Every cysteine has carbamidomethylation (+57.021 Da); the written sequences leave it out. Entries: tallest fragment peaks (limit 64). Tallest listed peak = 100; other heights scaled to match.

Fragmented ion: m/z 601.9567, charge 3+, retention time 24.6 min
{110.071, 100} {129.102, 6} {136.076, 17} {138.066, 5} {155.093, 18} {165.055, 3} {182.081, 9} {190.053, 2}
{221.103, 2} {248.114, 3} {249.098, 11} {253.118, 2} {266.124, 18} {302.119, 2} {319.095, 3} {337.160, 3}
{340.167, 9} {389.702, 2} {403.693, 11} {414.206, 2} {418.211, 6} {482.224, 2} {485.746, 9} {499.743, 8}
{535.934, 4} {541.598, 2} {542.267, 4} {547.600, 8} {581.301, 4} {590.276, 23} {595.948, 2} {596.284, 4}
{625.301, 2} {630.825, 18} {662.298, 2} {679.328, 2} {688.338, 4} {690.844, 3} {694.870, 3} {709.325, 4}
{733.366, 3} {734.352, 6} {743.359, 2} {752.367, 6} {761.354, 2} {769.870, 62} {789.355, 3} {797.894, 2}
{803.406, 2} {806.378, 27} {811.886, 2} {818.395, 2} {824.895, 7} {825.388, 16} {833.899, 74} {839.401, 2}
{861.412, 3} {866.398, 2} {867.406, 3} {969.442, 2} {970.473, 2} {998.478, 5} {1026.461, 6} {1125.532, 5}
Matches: {"HQAARDVGYPNREGAY": 0.99}
Formula: C77H114N26O25
Mass error: +1.9 ppm
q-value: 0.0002
Protein: IQ motif and SEC7 domain-containing protein 2 (IQSEC2, Q5JU85)
Precursor neutral mass: 1802.848 Da
Annotated peaks: 110.071 (immonium H); 833.899 (y15²⁺); 769.870 (y14²⁺); 806.378 (y7); 266.124 (b2); 136.076 (immonium Y); 825.388 (y15-NH3²⁺); 249.098 (b2-NH3); 403.693 (y7²⁺); 182.081 (y1); 340.167 (b6²⁺); 499.743 (b9²⁺); 824.895 (y15-H2O²⁺); 418.211 (b8²⁺); 734.352 (y13²⁺); 1026.461 (y9); 1125.532 (y10); 998.478 (b9); 596.284 (parent-NH3³⁺); 709.325 (y6); 248.114 (b2-H2O); 789.355 (y7-NH3); 337.160 (b3); 818.395 (b8-NH3); 389.702 (b7²⁺); 662.298 (b6-NH3); 969.442 (y8); 253.118 (y2); 679.328 (b6); 811.886 (b15²⁺); 414.206 (int(AARD)); 625.301 (int(PNREGA)); 595.948 (parent-H2O³⁺)

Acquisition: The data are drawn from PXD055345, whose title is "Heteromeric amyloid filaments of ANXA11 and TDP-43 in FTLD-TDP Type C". Sample organism: Homo sapiens. Sample details: material: prefrontal cortex, sarkosyl-insoluble filament extract; clinical group: FTLD-TDP type C; extract: sarkosyl-insoluble, chymotrypsin digest; fraction: 2. Digest: chymotrypsin. Fragment spectra were generated by HCD and measured on Q Exactive Plus.